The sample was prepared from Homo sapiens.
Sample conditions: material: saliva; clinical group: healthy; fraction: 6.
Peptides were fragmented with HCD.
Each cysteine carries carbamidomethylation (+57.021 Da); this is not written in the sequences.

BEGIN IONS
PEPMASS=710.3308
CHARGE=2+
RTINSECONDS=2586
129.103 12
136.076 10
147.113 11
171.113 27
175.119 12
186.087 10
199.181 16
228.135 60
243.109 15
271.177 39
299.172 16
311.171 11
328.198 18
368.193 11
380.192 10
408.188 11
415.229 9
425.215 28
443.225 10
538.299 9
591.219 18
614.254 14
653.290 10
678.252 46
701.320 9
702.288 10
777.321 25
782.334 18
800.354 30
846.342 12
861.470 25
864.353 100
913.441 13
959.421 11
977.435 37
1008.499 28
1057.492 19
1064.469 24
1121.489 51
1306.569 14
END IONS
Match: LGGAGSISVSHSGM[Oxidation]GS [almost certain]
Theoretical neutral mass: 1418.6460 Da | Precursor error: +0.7 ppm | Backbone bonds with an ion: 10 of 15 | Protein match: Keratin, type II cytoskeletal 2 oral (KRT76, Q01546) | Location: 585-600 | Neutral mass: 1418.647 Da | Residues the ladder does not order: H11-S16
Interpreted peaks: 591.219 is y6; 678.252 is y7; 777.321 is y8; 864.353 is y9; 977.435 is y10; 1064.469 is y11; 1121.489 is y12; 1306.569 is y15; 171.113 is b2; 228.135 is b3; 299.172 is b4; 443.225 is b6; 614.254 is y7-CH4SO; 800.354 is y9-CH4SO; 846.342 is y9-H2O; 913.441 is y10-CH4SO; 959.421 is y10-H2O; 1057.492 is y12-CH4SO; 425.215 is b6-H2O; 538.299 is b7-H2O; 271.177 is a4; 415.229 is a6; 701.320 is parent-H2O++; 186.087 is GGA internal; 243.109 is GGAG internal